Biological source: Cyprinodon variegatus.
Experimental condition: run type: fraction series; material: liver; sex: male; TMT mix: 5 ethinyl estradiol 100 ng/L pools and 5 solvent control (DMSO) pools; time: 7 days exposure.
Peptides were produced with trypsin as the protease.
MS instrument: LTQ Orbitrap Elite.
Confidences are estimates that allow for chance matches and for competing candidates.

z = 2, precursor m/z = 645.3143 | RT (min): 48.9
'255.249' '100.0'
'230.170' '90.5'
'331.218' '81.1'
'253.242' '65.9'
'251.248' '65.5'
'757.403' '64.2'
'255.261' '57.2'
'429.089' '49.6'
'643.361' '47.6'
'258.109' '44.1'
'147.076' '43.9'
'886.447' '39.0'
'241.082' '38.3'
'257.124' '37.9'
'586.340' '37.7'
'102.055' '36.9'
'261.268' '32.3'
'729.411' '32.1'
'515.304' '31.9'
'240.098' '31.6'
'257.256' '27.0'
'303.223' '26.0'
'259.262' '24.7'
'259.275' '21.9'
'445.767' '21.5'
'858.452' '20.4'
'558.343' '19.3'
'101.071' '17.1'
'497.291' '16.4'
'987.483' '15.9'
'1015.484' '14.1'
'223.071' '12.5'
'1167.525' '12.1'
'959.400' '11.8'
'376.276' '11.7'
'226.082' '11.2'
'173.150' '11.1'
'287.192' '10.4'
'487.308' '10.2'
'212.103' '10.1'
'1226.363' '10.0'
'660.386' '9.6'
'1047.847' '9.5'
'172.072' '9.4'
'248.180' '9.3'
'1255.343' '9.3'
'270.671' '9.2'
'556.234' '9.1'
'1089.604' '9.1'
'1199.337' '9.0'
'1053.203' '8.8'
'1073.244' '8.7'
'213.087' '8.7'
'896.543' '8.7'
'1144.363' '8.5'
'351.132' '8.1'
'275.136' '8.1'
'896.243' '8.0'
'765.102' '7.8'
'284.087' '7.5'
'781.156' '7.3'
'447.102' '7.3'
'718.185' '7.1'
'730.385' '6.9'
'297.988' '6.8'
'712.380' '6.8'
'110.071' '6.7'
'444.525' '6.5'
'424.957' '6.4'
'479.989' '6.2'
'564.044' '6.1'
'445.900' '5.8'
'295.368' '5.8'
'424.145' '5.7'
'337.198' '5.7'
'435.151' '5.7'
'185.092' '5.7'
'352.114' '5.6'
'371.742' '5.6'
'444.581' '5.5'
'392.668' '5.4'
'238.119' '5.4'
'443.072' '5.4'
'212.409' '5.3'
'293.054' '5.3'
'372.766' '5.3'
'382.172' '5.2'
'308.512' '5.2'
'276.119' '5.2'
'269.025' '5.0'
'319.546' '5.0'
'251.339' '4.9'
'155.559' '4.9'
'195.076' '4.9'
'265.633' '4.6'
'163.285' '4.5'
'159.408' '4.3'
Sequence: [TMT6plex]-TPSAGNEEQQ - high, 99%
PTMs: a TMT 6/10/11-plex tag on the N-terminus
Monoisotopic mass: 1288.6098 Da
Intensity explained: 42%
Backbone bonds with an ion: 8 of 9
Protein: Small glutamine-rich tetratricopeptide repeat-containing protein alpha (A0A3Q2CMU7)
Species: Cyprinodon variegatus
Measured neutral mass: 1288.614 Da
Order taken from the database: P2-S3
Fragment assignments:
101.071 immonium Q
102.055 immonium E
147.076 y1
230.170 tag ion
257.124 y2-H2O
258.109 y2-NH3
275.136 y2
303.223 a1
331.218 b1
487.308 a3
497.291 b3-H2O
515.304 b3
556.234 int PSAGNE
558.343 a4
586.340 b4
643.361 b5
729.411 a6
757.403 b6
858.452 a7
886.447 b7
959.400 y9
1015.484 b8